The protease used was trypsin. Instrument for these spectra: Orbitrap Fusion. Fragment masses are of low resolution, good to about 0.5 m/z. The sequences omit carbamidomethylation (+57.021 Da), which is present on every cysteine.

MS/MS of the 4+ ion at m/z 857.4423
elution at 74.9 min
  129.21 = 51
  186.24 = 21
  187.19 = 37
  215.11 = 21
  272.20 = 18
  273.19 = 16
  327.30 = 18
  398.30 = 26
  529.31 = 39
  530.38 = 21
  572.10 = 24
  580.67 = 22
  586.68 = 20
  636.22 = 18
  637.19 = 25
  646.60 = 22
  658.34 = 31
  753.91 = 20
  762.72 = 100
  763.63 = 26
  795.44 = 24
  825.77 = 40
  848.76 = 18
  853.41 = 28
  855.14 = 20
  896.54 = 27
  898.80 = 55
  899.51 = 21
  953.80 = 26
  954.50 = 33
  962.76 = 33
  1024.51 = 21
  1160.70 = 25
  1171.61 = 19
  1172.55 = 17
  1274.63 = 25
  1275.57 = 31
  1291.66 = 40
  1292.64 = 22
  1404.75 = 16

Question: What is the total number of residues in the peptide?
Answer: Residue count: 30.

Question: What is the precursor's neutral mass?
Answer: 3425.740 Da, obtained as 4 × (m/z − 1.00728).

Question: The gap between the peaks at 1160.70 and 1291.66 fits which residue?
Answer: The interval measures 130.96 and matches methionine (M), residue mass 131.04.

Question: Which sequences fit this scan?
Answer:
* TLTTLREDETMLVQSGKPVGVFQTHEWAPR (high)

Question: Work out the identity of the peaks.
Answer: y13++ at 762.72; y16++ at 898.80; b11+ at 1291.66; y4+ at 529.31; a2+ at 187.19; y17++ at 962.76; y5+ at 658.34; y7+ at 896.54; y6++ at 398.30; b11-NH3+ at 1274.63; b10+ at 1160.70; y6+ at 795.44; b11+ isotope at 1292.64; b11++ at 646.60; b2+ at 215.11; y8+ at 1024.51; y15++ at 855.14; y9+ at 1171.61; y2+ at 272.20; y9+ isotope at 1172.55; b12+ at 1404.75

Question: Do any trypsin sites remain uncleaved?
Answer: After R6; 1 in total.

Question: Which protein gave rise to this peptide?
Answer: Urocanate hydratase (hutU, A0QRN3), residues 66 to 95.

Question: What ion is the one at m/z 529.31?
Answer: It is y4+ at m/z 529.31: the last 4 residues (WAPR), charge 1+.